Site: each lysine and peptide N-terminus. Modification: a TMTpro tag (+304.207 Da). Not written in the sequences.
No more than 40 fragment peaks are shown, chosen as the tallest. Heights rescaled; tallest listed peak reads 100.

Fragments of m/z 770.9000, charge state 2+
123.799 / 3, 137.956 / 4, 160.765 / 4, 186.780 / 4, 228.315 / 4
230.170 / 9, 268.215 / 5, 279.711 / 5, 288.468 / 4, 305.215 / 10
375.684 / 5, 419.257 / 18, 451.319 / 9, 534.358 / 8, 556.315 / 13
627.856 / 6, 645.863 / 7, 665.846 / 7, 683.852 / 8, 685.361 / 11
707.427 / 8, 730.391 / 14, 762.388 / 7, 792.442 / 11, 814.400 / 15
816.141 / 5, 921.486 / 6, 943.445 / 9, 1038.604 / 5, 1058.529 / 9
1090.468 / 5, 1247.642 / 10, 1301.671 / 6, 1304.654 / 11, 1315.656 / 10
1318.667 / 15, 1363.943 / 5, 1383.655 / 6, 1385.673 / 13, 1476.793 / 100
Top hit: NHEEEM(ox)K (prob. 99%)
Mods: oxidation on M6
Formula: C52[13C]14H107N13[15N]4O22S
Calculated mass: 1539.7848 Da
Bonds covered: 6 of 6
Residues the ladder does not order: none
Matched peaks: 305.215 is cleaved tag, 419.257 is b1, 451.319 is y1, 534.358 is y2-CH4SO, 556.315 is b2, 685.361 is b3, 762.388 is prec-NH3²⁺, 792.442 is y4-CH4SO, 814.400 is b4, 921.486 is y5-CH4SO, 943.445 is b5, 1090.468 is b6

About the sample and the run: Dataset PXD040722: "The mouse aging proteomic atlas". Organism of origin: Mus musculus. The sample: strain: C57BL/6J; genotype: wild type; mixed in run: ages 6, 15, 24 and 30 months. The enzyme used for digestion was trypsin. The spectra were recorded on Orbitrap Fusion Lumos.